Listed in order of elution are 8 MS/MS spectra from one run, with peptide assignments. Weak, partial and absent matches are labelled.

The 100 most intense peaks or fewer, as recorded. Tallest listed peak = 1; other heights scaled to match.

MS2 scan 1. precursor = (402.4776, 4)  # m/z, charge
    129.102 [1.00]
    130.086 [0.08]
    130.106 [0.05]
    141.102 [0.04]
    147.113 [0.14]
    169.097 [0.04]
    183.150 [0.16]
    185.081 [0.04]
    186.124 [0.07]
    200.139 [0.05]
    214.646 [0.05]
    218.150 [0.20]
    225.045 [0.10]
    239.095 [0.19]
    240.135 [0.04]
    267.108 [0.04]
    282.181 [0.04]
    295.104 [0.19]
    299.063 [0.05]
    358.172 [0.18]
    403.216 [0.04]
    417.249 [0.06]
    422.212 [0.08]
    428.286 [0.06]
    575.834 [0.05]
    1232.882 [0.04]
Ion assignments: -
Call: not identified

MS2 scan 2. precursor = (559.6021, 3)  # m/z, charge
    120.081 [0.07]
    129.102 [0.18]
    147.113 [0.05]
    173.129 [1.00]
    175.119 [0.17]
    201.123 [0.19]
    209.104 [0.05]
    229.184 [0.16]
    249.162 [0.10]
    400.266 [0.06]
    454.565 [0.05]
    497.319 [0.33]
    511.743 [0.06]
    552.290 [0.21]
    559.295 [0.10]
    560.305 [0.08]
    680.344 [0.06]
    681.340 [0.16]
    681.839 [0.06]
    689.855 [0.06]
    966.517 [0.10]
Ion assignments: 173.129 -> a2 | 497.319 -> y4 | 552.290 -> y11-H3PO4(2+) | 201.123 -> b2 | 175.119 -> y1 | 249.162 -> y4(2+) | 966.517 -> y10-H3PO4 | 120.081 -> immonium F | 400.266 -> y3 | 689.855 -> y13-H3PO4(2+) | 209.104 -> HA internal
Call: SLQFHAGGSQS[Phospho]PPKR
Match probability: 0.75
Could also be: SLQFHAGGS[Phospho]QSPPKR - 0.15
Localization is not certain.

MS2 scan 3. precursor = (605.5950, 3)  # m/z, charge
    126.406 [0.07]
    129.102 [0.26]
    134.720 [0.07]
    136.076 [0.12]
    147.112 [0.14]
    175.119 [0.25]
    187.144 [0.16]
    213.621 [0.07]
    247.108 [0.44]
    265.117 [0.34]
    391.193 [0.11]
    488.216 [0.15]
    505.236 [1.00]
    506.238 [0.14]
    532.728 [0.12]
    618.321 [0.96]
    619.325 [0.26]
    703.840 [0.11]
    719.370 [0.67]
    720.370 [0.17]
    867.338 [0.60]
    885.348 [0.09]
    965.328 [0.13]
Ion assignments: 505.236 -> y4 | 618.321 -> y5 | 719.370 -> y6 | 265.117 -> a2 | 619.325 -> y5+i | 175.119 -> y1 | 720.370 -> y6+i | 488.216 -> y4-NH3 | 506.238 -> y4+i | 136.076 -> immonium Y | 391.193 -> y3 | 885.348 -> b8-H3PO4
Call: EYQS[Phospho]HGSNLTLNSER
Match probability: 0.60
Could also be: EYQSHGS[Phospho]NLTLNSER - 0.25
Localization is not certain.

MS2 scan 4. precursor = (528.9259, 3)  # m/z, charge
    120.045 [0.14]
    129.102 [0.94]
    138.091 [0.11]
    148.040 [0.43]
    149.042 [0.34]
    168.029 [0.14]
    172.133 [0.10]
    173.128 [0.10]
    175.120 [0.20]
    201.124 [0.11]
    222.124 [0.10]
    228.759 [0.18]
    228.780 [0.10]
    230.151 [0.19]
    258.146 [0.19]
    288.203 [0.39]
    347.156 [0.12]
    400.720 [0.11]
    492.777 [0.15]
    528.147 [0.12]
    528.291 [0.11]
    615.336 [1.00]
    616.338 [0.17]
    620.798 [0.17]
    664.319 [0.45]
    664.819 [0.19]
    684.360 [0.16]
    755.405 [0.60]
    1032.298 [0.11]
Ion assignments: 755.405 -> y7-H3PO4 | 664.319 -> y12(2+) | 288.203 -> y2 | 175.120 -> y1 | 230.151 -> a3 | 258.146 -> b3 | 664.819 -> y12(2+)+i | 620.798 -> y11(2+) | 684.360 -> y6-H3PO4 | 492.777 -> y9-H3PO4(2+) | 347.156 -> SSAT internal | 201.124 -> IS internal | 173.128 -> IS-CO internal
Call: SGISSATKAS[Phospho]PTELR
Match probability: 0.85
Could also be: none in contention
Modified residues: phosphorylation on S10
Backbone bonds with an ion: 4 of 14

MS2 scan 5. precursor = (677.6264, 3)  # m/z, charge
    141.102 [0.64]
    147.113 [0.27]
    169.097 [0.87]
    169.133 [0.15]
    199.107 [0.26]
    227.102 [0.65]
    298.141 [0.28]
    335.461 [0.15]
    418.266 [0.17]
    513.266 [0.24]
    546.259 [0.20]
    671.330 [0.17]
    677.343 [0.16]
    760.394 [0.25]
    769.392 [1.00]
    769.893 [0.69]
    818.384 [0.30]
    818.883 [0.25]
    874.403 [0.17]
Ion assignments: 169.097 -> b2 | 227.102 -> PE internal | 141.102 -> a2 | 818.384 -> y15-H3PO4(2+) | 298.141 -> b3 | 147.113 -> y1 | 199.107 -> PE-CO internal | 818.883 -> y15-H3PO4(2+)+i | 418.266 -> y4
Call: APEPVEC[Carbamidomethyl]VGSRPS[Phospho]S[Phospho]TGLK
Match probability: 0.20
Could also be: APEPVEC[Carbamidomethyl]VGS[Phospho]RPSS[Phospho]TGLK - 0.15; APEPVEC[Carbamidomethyl]VGS[Phospho]RPS[Phospho]STGLK - 0.15
Localization is not certain.

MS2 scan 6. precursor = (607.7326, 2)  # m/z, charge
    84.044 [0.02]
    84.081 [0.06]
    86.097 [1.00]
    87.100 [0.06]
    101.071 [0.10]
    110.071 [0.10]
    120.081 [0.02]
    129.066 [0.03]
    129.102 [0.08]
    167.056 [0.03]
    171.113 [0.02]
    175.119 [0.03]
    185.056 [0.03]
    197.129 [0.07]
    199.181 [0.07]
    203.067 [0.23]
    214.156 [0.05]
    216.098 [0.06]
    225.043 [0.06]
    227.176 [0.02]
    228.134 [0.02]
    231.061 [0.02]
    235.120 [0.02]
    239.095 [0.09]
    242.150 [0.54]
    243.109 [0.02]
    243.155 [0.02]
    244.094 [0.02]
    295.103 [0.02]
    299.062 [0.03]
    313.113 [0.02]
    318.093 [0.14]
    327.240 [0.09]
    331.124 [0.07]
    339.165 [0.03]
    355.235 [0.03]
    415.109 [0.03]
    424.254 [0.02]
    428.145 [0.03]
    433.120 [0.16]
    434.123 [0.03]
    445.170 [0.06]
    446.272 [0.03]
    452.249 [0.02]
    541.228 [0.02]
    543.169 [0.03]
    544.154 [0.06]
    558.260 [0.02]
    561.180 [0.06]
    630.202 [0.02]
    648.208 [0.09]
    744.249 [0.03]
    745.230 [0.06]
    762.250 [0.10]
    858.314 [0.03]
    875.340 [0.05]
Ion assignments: 86.097 -> immonium L/I | 242.150 -> b3 | 203.067 -> y2-H3PO4 | 433.120 -> y4-H3PO4 | 318.093 -> y3-H3PO4 | 101.071 -> a2 | 762.250 -> y7-H3PO4 | 648.208 -> y6-H3PO4 | 327.240 -> a4 | 199.181 -> LL-CO internal | 331.124 -> SQD internal | 87.100 -> immonium L/I+i | 445.170 -> NSQD internal | 216.098 -> SQ internal | 561.180 -> y5-H3PO4 | 214.156 -> a3 | 875.340 -> y8-H3PO4 | 355.235 -> b4 | 129.066 -> b2 | 434.123 -> y4-H3PO4+i | 227.176 -> LL internal | 313.113 -> SQD-H2O internal | 171.113 -> GL internal | 243.155 -> b3+i | 231.061 -> DD internal | 84.044 -> immonium Q-NH3 | 452.249 -> b5-NH3 | 244.094 -> QD internal | 228.134 -> LN internal
Call: AGLLNSQDDS[Phospho]D
Match probability: 0.60
Could also be: none in contention

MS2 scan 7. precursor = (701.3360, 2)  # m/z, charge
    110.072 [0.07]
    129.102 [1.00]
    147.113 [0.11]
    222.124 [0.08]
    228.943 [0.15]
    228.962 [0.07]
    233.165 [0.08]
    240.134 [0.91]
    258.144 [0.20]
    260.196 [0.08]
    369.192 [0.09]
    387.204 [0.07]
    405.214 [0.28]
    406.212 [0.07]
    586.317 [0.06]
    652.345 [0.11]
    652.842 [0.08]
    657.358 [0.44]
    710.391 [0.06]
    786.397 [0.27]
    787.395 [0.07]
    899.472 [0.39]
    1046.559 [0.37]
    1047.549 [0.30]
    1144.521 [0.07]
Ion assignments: 129.102 -> y1-H2O | 240.134 -> b2-H2O | 657.358 -> y6-H3PO4 | 899.472 -> y8-H3PO4 | 1046.559 -> y9-H3PO4 | 405.214 -> b3 | 786.397 -> y7-H3PO4 | 258.144 -> b2 | 652.345 -> precursor-H3PO4(2+) | 147.113 -> y1 | 652.842 -> precursor-H3PO4(2+)+i | 260.196 -> y2 | 787.395 -> y7-H3PO4+i | 1144.521 -> y9 | 387.204 -> b3-H2O | 586.317 -> y5-H3PO4
Call: EKFLEAS[Phospho]QELK
Match probability: 0.99
Could also be: none in contention
Modified residues: phosphorylation on S7
Backbone bonds with an ion: 4 of 10

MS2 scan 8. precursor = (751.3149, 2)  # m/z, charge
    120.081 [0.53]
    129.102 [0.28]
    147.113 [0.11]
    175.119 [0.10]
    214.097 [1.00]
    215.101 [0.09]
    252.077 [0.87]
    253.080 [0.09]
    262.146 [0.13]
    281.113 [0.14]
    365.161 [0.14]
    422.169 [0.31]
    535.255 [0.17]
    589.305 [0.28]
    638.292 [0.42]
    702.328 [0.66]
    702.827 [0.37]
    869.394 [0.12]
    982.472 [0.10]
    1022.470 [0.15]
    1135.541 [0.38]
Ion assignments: -
Call: no peptide assigned

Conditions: Origin (species): Caenorhabditis elegans. The study asks how C. elegans encodes a learned salt concentration, and seeks neuronal targets of the kinase PKC-1. Neuron-specific proteins were biotinylated by pan-neuronal TurboID and enriched with streptavidin. Total and phosphopeptide profiles were then compared between pkc-1 loss-of-function mutants and worms expressing gain-of-function pkc-1 pan-neuronally, in triplicate. Experimental condition: material: whole animals, neuronal proteins labelled by TurboID; genotype: pan-neuronal pkc-1(A160E) gain of function; pan-neuronal TurboID; time: young adult; extract: streptavidin-enriched proteins, phosphopeptides. Digest: trypsin. The mass spectrometer used was Q Exactive HF, with HCD as the fragmentation method.